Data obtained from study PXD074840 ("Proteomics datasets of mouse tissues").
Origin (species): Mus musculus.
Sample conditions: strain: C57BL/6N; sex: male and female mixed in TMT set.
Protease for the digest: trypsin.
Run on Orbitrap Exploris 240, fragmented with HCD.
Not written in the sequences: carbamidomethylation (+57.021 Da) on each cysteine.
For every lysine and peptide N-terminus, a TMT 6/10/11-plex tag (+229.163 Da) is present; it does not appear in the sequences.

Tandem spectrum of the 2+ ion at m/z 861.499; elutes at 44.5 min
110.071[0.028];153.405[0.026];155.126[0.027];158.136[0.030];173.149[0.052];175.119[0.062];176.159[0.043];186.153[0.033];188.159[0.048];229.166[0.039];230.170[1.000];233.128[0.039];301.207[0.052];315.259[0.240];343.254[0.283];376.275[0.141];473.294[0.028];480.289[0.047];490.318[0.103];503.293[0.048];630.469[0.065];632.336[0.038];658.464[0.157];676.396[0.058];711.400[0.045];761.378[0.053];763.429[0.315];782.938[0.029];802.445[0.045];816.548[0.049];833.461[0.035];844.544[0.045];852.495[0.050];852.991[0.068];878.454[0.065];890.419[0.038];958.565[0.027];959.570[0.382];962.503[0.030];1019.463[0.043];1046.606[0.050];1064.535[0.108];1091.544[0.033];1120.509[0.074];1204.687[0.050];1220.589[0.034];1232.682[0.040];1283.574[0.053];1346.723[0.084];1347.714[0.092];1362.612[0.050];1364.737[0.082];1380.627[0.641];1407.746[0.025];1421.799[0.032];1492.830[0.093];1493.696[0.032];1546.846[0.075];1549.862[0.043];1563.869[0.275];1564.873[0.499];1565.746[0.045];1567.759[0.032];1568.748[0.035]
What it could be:
* AKWDSWNK (firm)
PTMs: only the fixed ones
Calculated mass: 1720.9869 Da
Intensity explained: 47%
Cleavages seen: 7 of 7
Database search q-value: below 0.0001
Protein match: Acyl-CoA-binding protein (Dbi, P31786)
Location: 54-61
Organism: Mus musculus
Observed mass: 1720.983 Da
Identified fragments: 376.275 y1+; 490.318 y2+; 676.396 y3+; 763.429 y4+; 878.454 y5+; 1064.535 y6+; 1421.799 y7+; 711.400 y7++; 301.207 b1+; 658.464 b2+; 844.544 b3+; 959.570 b4+; 480.289 b4++; 1046.606 b5+; 1232.682 b6+; 1346.723 b7+; 473.294 y2-NH3+; 630.469 a2+; 816.548 a3+; 1204.687 a6+; 852.495 parent-H2O++; 852.991 parent-NH3++; 230.170 whole tag; 1347.714 b7+ M+1